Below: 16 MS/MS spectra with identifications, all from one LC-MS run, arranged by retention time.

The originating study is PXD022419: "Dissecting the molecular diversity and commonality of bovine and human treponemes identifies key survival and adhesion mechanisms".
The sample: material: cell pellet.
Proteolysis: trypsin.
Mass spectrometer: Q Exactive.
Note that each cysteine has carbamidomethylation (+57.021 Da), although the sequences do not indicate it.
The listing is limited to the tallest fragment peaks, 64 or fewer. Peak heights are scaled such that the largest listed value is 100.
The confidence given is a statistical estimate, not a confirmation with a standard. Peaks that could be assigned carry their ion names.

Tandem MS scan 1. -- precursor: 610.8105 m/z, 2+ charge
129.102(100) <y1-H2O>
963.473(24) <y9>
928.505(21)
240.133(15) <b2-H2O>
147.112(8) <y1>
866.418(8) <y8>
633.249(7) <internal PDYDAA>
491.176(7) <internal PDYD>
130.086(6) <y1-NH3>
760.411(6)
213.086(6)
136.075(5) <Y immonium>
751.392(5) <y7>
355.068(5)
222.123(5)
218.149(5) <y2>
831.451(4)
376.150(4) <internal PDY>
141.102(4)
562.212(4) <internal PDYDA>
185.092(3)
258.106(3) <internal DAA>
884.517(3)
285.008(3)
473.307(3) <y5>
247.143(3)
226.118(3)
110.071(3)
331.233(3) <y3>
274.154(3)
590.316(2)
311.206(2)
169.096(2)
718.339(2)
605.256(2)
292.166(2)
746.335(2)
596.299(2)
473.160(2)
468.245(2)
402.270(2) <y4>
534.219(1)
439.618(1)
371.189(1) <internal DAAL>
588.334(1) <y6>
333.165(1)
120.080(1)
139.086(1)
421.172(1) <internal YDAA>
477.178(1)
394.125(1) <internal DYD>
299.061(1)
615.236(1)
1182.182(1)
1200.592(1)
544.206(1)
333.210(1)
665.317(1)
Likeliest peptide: EKPDYDAALAK
Certainty: secure
Runners-up: nothing close
Calculated mass: 1219.6085 Da
Apparently also in the isolation window: KYPAGLEQSVK, 2+, precursor 610.34. Ions: 292.17 (b2) | 333.21 (y3) | 590.32 (y5) | 831.45 (y8) | 928.51 (y9)

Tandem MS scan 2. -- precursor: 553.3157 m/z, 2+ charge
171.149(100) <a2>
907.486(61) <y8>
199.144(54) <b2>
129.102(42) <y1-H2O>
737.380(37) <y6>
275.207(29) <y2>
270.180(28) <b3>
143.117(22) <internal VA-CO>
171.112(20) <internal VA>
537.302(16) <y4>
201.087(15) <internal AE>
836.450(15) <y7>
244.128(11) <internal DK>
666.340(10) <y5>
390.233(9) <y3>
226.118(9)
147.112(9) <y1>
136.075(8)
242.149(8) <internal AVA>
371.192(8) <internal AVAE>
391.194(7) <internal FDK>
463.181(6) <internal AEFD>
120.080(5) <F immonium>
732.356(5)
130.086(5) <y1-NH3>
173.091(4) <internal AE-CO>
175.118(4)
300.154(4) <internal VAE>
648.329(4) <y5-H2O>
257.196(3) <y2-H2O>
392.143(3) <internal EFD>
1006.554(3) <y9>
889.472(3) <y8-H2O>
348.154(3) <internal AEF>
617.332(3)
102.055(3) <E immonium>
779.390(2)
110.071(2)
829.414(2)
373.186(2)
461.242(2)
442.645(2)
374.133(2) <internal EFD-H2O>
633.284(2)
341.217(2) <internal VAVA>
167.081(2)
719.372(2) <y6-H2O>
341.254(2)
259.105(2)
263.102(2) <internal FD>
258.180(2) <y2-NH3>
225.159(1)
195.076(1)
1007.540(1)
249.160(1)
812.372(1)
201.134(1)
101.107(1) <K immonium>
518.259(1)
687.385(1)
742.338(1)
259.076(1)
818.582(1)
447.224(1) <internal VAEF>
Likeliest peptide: VVAVAEFDKK
Certainty: secure
Runners-up: nothing close
Calculated mass: 1104.6179 Da

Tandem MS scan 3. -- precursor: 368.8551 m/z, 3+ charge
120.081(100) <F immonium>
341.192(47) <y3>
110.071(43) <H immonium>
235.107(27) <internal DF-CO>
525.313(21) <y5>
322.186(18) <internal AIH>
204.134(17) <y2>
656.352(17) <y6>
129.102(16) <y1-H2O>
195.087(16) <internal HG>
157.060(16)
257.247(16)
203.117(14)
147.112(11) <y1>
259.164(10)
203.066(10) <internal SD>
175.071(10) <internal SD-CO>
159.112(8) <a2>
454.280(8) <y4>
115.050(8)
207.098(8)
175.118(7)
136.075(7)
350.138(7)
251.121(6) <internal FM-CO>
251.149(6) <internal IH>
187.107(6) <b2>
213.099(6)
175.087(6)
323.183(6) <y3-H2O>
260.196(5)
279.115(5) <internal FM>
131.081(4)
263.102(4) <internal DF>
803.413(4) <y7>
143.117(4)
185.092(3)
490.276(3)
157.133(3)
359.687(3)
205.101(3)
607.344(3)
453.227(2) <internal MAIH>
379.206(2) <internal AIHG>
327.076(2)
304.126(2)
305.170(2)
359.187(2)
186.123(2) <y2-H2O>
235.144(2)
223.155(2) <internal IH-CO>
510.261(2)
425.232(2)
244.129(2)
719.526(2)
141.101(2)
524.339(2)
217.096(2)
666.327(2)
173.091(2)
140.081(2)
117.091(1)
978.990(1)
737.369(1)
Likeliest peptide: VSDFMAIHGK
Certainty: secure
Runners-up: nothing close
Calculated mass: 1103.5434 Da

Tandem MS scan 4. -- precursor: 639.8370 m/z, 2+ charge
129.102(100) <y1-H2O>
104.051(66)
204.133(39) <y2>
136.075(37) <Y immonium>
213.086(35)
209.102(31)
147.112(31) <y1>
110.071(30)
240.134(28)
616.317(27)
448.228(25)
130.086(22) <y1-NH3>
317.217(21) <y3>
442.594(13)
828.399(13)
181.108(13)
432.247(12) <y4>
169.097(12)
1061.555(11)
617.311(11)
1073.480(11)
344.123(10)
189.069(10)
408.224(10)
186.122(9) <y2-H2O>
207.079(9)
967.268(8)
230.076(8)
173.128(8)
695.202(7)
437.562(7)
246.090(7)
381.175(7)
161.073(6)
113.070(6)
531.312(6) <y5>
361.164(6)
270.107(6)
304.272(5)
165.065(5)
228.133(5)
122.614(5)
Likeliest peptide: KNDNIYVDLGK
Certainty: secure
Runners-up: nothing close
Calculated mass: 1277.6616 Da

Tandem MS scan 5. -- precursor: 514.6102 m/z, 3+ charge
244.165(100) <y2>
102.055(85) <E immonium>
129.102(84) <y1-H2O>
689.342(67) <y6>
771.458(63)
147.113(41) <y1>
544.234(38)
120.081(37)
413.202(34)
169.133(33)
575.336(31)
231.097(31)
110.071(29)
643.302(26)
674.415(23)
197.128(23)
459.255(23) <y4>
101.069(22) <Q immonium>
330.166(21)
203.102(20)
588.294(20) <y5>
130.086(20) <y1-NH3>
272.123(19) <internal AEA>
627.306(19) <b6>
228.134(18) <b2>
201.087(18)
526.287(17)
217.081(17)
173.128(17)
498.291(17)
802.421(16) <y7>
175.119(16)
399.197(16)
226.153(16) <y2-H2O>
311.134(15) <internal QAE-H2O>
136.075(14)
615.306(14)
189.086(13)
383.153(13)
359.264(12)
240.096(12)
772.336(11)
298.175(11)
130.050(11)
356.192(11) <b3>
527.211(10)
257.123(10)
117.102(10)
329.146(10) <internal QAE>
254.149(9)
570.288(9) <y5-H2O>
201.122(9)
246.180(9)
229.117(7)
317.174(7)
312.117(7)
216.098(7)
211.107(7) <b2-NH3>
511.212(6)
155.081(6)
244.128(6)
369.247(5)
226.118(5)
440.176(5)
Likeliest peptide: VQQAEALITESQPK
Certainty: secure
Runners-up: nothing close
Calculated mass: 1540.8097 Da
Apparently also in the isolation window: KDNGEVEPVTDLVK, 3+, precursor 514.94. Ions: 244.13 (b2) | 246.18 (y2) | 359.26 (y3) | 544.23 (b5) | 575.34 (y5) | 643.30 (b6) | 771.46 (y7)

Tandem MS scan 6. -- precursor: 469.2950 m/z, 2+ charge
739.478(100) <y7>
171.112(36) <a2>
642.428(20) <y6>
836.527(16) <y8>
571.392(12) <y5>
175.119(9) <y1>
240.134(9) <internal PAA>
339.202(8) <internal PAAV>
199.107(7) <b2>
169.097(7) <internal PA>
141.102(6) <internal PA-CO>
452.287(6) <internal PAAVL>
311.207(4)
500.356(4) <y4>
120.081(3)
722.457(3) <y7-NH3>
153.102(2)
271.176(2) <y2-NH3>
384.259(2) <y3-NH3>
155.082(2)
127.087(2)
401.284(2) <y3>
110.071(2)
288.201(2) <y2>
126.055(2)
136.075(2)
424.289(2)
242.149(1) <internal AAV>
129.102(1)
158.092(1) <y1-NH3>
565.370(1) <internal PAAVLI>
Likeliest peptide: TPPAAVLIR
Certainty: secure
Runners-up: nothing close
Calculated mass: 936.5757 Da

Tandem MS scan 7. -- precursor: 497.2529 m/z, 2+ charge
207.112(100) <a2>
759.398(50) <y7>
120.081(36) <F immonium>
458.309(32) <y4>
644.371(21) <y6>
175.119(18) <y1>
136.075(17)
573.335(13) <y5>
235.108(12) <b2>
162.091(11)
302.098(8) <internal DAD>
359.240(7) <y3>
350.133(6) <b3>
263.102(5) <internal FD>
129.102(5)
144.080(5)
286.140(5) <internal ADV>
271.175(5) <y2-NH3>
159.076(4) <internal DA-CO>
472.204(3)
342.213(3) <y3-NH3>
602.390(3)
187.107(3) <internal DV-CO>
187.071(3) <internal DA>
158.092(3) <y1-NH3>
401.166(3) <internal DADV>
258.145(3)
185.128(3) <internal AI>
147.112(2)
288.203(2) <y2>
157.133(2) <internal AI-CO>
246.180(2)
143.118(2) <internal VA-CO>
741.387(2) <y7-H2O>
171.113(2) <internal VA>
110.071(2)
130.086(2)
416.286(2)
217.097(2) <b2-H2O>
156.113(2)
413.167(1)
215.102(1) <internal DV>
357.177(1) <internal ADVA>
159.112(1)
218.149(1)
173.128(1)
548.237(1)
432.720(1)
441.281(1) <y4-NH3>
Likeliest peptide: SFDADVAIR
Certainty: secure
Runners-up: nothing close
Calculated mass: 992.4927 Da

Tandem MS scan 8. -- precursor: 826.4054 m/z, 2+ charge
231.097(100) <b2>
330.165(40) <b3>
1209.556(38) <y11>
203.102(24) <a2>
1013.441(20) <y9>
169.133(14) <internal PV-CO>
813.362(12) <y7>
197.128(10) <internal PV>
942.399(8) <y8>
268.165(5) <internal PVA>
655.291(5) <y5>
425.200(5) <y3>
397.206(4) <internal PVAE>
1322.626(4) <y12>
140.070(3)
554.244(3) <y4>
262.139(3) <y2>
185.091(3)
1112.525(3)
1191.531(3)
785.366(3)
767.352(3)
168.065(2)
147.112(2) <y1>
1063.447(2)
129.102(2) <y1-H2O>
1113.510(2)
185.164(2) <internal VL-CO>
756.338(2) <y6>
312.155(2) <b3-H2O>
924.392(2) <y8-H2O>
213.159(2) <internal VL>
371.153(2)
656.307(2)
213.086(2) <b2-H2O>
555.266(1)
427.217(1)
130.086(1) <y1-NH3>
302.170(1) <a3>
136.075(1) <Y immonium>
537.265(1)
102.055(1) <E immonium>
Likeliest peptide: TEVLPVAEGTTEYDK
Certainty: secure
Runners-up: nothing close
Calculated mass: 1650.7988 Da

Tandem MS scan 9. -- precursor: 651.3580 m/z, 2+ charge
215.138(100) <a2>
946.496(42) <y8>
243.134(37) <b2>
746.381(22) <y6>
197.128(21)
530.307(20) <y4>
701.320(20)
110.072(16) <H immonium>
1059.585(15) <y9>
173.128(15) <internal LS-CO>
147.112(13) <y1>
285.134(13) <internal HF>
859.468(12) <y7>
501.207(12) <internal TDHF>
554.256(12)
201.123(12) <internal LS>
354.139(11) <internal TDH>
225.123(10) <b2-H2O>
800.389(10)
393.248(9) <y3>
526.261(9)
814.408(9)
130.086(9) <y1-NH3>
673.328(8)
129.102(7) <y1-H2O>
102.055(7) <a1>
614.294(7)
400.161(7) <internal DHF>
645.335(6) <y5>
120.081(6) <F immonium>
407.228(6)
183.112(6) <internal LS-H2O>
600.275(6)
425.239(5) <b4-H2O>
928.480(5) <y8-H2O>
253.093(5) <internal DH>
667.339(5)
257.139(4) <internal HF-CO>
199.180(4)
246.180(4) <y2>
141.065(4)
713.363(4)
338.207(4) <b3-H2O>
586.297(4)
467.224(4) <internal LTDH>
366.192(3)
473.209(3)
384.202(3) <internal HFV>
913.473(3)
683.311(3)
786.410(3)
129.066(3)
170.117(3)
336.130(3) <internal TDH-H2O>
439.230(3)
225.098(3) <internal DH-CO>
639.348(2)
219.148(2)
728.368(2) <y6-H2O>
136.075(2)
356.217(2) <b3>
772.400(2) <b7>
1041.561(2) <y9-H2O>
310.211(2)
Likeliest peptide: ELLSLTDHFVK
Certainty: secure
Runners-up: nothing close
Calculated mass: 1300.7027 Da

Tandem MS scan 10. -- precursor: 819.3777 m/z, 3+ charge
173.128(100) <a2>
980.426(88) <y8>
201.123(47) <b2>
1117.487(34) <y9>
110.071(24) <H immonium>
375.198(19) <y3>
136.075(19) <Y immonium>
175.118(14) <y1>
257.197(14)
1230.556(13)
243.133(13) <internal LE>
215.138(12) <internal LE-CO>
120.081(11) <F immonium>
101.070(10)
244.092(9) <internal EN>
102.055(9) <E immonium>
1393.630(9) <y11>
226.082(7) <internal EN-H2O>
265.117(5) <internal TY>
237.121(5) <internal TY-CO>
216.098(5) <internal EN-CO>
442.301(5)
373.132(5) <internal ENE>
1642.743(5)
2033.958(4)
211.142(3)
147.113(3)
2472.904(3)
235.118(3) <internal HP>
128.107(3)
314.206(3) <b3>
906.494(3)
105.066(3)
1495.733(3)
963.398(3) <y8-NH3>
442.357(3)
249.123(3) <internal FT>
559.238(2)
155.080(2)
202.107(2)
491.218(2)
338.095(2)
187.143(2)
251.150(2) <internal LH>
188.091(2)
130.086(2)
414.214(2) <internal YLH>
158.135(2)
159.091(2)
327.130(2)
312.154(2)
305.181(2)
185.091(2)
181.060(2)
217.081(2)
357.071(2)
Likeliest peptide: TVLENEEFTYLHPTEYDAER
Certainty: probable
Runners-up: nothing close
Calculated mass: 2455.1179 Da

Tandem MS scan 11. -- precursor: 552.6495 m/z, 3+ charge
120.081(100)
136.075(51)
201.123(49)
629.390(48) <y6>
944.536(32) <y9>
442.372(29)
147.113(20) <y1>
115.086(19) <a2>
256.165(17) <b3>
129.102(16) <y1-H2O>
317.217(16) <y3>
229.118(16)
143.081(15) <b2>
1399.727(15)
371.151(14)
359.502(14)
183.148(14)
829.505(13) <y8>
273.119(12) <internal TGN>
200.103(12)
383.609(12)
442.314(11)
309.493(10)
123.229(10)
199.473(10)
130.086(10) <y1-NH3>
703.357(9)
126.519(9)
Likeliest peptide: AALATGNIDSLAQLGLK
Certainty: probable
Runners-up: nothing close
Calculated mass: 1654.9254 Da

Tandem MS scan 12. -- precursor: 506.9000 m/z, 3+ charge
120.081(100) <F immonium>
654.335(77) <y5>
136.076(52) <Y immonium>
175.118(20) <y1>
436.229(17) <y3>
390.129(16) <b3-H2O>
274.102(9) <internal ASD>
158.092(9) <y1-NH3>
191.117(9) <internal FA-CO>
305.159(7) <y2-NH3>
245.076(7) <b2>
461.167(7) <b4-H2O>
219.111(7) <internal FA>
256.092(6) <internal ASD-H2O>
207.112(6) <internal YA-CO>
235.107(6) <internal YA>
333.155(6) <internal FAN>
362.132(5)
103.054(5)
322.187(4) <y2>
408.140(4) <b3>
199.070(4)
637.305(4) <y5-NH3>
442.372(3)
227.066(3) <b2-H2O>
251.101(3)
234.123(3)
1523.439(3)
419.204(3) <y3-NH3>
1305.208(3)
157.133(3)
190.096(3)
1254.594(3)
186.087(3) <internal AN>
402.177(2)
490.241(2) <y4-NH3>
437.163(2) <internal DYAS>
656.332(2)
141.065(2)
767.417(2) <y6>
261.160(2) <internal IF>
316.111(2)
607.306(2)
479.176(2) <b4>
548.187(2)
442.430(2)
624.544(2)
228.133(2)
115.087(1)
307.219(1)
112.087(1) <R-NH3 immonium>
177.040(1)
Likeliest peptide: EDYASDAIFANFR
Certainty: secure
Runners-up: nothing close
Calculated mass: 1517.6787 Da

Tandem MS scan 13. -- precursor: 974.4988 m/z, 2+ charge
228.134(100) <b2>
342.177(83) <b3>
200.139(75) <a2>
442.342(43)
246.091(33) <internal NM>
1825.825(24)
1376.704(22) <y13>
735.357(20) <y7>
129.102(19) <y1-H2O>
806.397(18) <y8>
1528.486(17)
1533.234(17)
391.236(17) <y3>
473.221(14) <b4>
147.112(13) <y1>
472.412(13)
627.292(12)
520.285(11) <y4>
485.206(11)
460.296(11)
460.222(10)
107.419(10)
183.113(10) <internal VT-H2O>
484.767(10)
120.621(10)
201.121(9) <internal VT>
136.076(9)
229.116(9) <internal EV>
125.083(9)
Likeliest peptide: NINMVTLEVQAGSAEMLK
Certainty: secure
Runners-up: nothing close
Calculated mass: 1946.9805 Da

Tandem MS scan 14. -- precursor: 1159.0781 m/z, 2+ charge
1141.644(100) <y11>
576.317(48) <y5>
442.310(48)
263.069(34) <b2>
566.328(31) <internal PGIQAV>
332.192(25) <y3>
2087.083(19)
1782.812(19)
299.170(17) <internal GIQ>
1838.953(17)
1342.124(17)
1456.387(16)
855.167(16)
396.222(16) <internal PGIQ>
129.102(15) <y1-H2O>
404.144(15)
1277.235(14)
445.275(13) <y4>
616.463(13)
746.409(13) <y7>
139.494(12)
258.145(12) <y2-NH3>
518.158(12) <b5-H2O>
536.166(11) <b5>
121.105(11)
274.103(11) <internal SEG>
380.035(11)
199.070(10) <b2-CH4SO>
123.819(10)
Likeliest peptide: M[+15.9949]DSEGVNSLLNPGIQAVMIGQK
Certainty: probable
Runners-up: nothing close
Calculated mass: 2316.1454 Da

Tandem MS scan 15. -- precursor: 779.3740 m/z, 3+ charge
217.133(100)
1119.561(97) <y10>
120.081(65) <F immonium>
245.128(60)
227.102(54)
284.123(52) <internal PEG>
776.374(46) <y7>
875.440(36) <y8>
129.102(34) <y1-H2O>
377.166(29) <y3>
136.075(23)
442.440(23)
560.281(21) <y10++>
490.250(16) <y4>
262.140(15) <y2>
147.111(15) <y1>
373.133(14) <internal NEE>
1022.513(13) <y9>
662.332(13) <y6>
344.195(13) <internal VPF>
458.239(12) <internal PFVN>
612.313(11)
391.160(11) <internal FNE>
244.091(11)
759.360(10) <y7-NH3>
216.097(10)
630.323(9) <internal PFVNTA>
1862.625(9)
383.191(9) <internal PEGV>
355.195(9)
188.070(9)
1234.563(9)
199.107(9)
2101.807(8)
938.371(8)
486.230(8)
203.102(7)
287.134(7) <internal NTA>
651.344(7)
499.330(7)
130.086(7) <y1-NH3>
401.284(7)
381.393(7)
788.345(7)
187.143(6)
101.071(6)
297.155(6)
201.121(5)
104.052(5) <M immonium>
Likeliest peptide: LAFNEEMPEGVPFVNTALDDK
Certainty: probable
Runners-up: nothing close
Calculated mass: 2335.1042 Da

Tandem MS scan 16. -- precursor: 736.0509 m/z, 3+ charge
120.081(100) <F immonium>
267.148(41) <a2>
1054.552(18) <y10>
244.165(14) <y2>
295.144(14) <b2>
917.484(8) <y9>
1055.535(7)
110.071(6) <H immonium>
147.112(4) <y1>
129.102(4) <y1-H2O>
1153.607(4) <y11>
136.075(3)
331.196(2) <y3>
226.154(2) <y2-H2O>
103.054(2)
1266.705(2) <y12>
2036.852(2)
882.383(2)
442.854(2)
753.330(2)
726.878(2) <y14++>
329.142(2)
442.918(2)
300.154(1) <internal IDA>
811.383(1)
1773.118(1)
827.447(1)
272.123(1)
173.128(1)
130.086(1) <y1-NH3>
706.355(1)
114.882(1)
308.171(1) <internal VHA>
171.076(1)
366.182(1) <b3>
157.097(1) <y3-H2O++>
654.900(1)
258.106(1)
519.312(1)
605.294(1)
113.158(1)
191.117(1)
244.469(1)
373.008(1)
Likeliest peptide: FFATSSIDALVHAVESSLSPK
Certainty: secure
Runners-up: nothing close
Calculated mass: 2205.1317 Da